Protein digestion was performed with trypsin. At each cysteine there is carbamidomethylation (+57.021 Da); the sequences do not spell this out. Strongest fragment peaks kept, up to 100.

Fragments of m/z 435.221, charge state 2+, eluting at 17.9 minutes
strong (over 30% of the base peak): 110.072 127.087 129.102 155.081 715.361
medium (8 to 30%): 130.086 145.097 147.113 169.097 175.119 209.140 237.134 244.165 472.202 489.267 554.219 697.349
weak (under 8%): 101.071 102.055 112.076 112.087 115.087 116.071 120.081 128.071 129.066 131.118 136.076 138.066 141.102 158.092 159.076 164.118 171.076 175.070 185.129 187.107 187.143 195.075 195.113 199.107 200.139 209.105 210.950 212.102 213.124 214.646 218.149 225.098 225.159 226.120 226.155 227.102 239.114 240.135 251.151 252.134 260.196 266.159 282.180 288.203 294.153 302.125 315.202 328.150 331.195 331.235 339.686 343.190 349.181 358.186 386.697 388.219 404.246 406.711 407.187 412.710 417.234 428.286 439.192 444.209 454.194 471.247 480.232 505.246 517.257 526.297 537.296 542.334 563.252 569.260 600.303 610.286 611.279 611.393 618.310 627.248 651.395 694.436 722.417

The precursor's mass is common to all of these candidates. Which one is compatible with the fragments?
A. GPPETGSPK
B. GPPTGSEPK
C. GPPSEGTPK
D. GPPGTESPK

Answer: A (GPPETGSPK). Matched b and y ions by option: 11 for A, 9 for B, 8 for C and 9 for D.

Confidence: 99%
Peak identities:
102.055  imm E
127.087  a2
129.102  y1-H2O
130.086  y1-NH3
147.113  y1
155.081  b2
159.076  internal-TG
195.113  internal-PP
199.107  internal-PE-CO
226.155  y2-H2O
227.102  internal-PE
244.165  y2
252.134  b3
328.150  internal-PET
331.195  y3
349.181  y7-H2O++
358.186  y7++
388.219  y4
406.711  y8++
472.202  internal-PETGS
489.267  y5
569.260  internal-PPETGS
600.303  y6-H2O
618.310  y6
697.349  y7-H2O
715.361  y7